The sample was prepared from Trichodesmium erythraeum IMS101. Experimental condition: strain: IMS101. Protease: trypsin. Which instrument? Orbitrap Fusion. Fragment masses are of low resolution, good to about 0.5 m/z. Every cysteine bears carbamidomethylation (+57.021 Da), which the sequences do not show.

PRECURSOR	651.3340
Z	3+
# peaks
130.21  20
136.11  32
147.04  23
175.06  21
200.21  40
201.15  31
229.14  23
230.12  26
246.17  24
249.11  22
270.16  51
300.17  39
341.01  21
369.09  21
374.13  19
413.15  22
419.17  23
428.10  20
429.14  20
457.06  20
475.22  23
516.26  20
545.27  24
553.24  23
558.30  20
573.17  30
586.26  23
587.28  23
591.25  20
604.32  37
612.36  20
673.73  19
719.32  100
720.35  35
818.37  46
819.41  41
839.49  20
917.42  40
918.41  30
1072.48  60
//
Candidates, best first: {"SSIIDALSTM[+15.9949]VVDETQVK": "99%"}
Formula: C82H142N20O32S; Precursor mass error: -0.9 ppm; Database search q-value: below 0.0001; Protein match: Glyceraldehyde-3-phosphate dehydrogenase (Tery_3274, Q10ZD8); Protein positions: 291-308; Species: Trichodesmium erythraeum; Measured neutral mass: 1950.980 Da
Interpreted peaks:
147.04: y1
246.17: y2
374.13: y3
475.22: y4
604.32: y5
719.32: y6
818.37: y7
917.42: y8
175.06: b2
516.26: b5
587.28: b6
229.14: y2-17
586.26: y5-18
270.16: b3-18
720.35: y6 isotope
918.41: y8 isotope